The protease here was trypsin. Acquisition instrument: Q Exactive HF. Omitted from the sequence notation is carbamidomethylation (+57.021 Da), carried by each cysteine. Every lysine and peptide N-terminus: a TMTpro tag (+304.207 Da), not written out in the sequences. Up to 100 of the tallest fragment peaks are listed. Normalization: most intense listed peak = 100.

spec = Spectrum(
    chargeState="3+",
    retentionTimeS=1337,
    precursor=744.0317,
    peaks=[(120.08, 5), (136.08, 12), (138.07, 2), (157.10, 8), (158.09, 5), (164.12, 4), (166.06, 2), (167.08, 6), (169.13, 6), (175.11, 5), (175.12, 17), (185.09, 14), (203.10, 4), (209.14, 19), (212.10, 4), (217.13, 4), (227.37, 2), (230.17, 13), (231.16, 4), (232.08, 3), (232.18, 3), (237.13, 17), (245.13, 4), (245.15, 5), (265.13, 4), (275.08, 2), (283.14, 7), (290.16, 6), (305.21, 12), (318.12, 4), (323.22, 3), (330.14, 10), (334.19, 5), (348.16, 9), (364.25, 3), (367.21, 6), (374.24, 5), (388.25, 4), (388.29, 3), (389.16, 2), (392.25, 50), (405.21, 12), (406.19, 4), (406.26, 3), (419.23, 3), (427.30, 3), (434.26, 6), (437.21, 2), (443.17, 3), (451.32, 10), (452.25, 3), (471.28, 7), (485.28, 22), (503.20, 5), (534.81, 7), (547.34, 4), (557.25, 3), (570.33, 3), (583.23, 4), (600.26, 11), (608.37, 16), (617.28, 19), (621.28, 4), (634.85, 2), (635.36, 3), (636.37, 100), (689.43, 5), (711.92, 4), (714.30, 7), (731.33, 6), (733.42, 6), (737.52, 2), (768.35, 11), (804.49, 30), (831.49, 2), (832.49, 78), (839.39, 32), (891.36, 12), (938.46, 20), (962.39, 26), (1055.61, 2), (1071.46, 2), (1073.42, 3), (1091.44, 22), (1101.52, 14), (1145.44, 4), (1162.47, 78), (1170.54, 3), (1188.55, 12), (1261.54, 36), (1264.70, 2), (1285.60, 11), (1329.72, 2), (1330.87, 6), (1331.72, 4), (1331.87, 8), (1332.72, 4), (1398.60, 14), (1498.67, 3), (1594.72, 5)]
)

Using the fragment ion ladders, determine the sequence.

For the precursor at m/z 744.0317 in charge state 3+, the neutral mass is 2229.073 Da.

The y series goes from the C-terminus, and its starting value is water plus a proton (19.018):
y1 175.12: +156.10 = R
y3 406.19: +231.07 = perhaps A + C(+57.02) (order unknown)
y5 617.28: +211.09 = perhaps N + P (order unknown)
y6 731.33: +114.05 = N
y7 891.36: +160.03 = C(+57.02)
y8 962.39: +71.03 = A
y9 1091.44: +129.05 = E
y10 1162.47: +71.03 = A
y11 1261.54: +99.07 = V
y12 1398.60: +137.06 = H
y14 1594.72: +196.12 = perhaps P + V (order unknown)
Last y ion to MH+: 635.36 = a gap, not read here

b series read N-terminus first; origin at a proton (1.007):
b1 392.25: +391.24 = S with the terminal +304.21
b3 636.37: +244.12 = perhaps F + P, or L/I + M (order unknown)
b4 733.42: +97.05 = P
b5 832.49: +99.07 = V

Partial sequence: S<244.12>PVHVAEACN<211.09><231.07>R.

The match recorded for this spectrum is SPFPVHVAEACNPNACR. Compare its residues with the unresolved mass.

244.12 = PF (calculated 244.121)
211.09 = PN (calculated 211.096)
231.07 = AC[Carbamidomethyl] (calculated 231.068)
Its calculated mass is 2229.074 Da, and the precursor gives 2229.073.

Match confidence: 0.99
Peak annotations:
y1 175.12
y3 406.19
y5 617.28
y6 731.33
y7 891.36
y8 962.39
y9 1091.44
y10 1162.47
y11 1261.54
y12 1398.60
y14 1594.72
b1 392.25
b3 636.37
b4 733.42
b5 832.49
b6++ 485.28
b7++ 534.81
b8++ 570.33
b9++ 634.85
y1-NH3 158.09
y2-NH3 318.12
y3-NH3 389.16
y4-NH3 503.20
y5-NH3 600.26
y6-NH3 714.30
y9-H2O 1073.42
y10-NH3 1145.44
a1 364.25
a3 608.37
a5 804.49
int VH-CO 209.14
int NP 212.10
int PF-CO 217.13
int AC 232.08
int VH 237.13
int PF 245.13
int CN 275.08
int PNA 283.14
int PVH 334.19
int HVAE 437.21
int ACNP 443.17
immonium F 120.08
whole tag 305.21